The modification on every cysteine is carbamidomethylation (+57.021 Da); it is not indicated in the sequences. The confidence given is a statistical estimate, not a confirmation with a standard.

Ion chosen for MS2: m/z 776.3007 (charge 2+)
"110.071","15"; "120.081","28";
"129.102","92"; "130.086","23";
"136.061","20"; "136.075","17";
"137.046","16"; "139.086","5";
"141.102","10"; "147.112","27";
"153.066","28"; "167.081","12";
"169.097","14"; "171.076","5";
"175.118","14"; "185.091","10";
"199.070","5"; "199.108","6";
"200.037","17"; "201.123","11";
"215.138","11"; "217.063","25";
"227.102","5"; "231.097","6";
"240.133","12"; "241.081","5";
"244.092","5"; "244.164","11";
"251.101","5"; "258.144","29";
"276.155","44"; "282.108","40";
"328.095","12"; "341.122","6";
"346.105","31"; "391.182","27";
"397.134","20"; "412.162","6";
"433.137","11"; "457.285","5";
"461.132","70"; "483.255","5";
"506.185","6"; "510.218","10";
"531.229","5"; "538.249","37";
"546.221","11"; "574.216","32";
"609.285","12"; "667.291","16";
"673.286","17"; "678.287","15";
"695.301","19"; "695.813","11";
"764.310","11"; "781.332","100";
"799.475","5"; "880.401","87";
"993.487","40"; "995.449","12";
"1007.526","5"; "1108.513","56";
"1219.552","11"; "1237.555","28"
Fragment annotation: 147.112 y1; 276.155 y2; 391.182 y3; 538.249 y4; 667.291 y5; 781.332 y6; 880.401 y7; 993.487 y8; 1108.513 y9; 1237.555 y10; 129.102 y1-18; 130.086 y1-17; 258.144 y2-18; 764.310 y6-17; 1219.552 y10-18; 217.063 b2-98; 346.105 b3-98; 461.132 b4-98; 574.216 b5-98; 673.286 b6-98; 244.092 internal NE; 506.185 internal NEFD; 120.081 imm. F
Proposed sequence: S[+79.9663]M[+15.9949]EDLVNEFDEK - 0.99
Calculated mass: 1550.5848 Da; Share of listed intensity explained: 64%; Cleavages seen: 10 of 11; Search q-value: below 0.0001

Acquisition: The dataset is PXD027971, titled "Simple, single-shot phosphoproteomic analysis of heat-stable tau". Organisms in this study: Macaca mulatta and Rattus norvegicus. The sample: material: dorsolateral prefrontal cortex; time: 25.3 years of age; age group: aged; extract: heat-stable fraction, TiO2 phosphopeptide enrichment. Protein digestion was performed with trypsin. Analysis was carried out on Q Exactive.